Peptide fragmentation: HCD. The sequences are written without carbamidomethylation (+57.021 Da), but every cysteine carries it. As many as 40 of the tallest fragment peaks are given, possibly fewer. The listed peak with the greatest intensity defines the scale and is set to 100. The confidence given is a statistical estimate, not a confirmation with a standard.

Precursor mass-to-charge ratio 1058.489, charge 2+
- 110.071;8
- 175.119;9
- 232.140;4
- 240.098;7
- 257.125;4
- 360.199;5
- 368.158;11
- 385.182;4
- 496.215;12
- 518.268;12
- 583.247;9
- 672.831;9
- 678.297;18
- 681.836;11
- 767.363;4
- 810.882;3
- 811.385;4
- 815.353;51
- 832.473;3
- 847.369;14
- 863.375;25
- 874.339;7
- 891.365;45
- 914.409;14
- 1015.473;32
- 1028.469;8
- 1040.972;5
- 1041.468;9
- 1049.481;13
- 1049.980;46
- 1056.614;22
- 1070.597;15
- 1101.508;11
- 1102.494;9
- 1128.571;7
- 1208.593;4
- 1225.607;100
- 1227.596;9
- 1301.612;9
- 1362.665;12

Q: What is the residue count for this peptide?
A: Its length is 20 residues.

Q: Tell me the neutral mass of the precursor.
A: Subtract 1.00728 from the m/z and multiply the result by 2: 2114.963 Da.

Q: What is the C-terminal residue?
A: R, that is, arginine.

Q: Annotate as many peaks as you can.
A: 110.071 immonium H; 175.119 y(1); 232.140 y(2); 240.098 b(2); 257.125 int. QQ; 360.199 y(4); 368.158 b(3); 385.182 int. QQQ; 496.215 b(4); 518.268 y(6); 583.247 b(5); 672.831 y(13)-H2O++; 678.297 y(7); 681.836 y(13)++; 767.363 y(15)++; 810.882 y(16)++; 811.385 y(16)++ M+1; 815.353 y(8); 863.375 a(8); 874.339 b(8)-NH3; 891.365 b(8); 1015.473 y(10); 1049.481 prec-H2O++; 1049.980 prec-NH3++; 1101.508 b(10); 1208.593 y(12)-NH3; 1225.607 y(12); 1301.612 b(12); 1362.665 y(13)

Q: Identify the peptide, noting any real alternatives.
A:
* (-17.03)-QQQQSGNHPITVHCSAGAGR: confident

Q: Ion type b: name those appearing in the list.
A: b2, b3, b4, b5, b8, b10 and b12.